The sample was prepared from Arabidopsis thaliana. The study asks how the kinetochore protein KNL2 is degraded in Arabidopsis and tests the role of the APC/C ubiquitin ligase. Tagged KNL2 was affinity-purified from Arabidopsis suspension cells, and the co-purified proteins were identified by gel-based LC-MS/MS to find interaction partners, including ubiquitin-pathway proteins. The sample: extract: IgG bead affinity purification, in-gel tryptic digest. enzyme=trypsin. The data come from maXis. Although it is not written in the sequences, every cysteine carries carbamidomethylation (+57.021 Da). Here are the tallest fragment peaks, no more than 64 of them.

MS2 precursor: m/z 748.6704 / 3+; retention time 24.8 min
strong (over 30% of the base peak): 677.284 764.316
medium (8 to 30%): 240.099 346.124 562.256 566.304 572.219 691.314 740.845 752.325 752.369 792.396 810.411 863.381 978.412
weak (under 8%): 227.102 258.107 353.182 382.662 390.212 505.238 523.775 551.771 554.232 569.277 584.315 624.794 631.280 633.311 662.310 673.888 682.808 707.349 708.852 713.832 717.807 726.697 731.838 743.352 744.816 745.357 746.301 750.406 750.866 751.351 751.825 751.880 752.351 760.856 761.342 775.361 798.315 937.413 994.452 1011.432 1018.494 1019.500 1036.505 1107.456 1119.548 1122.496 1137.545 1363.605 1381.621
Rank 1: EQLGRPEPETEDVSN(deam)GDTNR
Estimated confidence: very strong, 99%
Other candidates: none
Modified residues: deamidation on N15
Elemental formula: C89H142N28O40
Theoretical neutral mass: 2242.9938 Da
Error: -2.0 ppm
Bonds covered: 13 of 19
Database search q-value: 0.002
Neutral mass: 2242.989 Da
Order taken from the database: E1-Q2, G4-R5, P6-E7, P8-E9, T18-R20
Explained peaks:
  227.102 int(PE)
  240.099 b2-H2O
  258.107 b2
  346.124 int(TED)
  353.182 b3-H2O
  382.662 y7 2+
  390.212 y3
  505.238 y4
  554.232 y10 2+
  562.256 y5
  566.304 b5-H2O
  569.277 b10 2+
  572.219 int(PETED)
  584.315 b5
  624.794 b11-H2O 2+
  677.284 y6
  682.808 b12-NH3 2+
  691.314 b12 2+
  717.807 y13 2+
  731.838 b13-H2O 2+
  740.845 b13 2+
  746.301 y7-H2O
  764.316 y7
  775.361 b14-H2O 2+
  792.396 b7-H2O
  810.411 b7
  863.381 y8
  937.413 y17 2+
  978.412 y9
  1018.494 b9-H2O
  1019.500 b9-H2O isotope
  1036.505 b9
  1107.456 y10
  1119.548 b10-H2O
  1122.496 precursor 2+
  1137.545 b10
  1363.605 b12-H2O
  1381.621 b12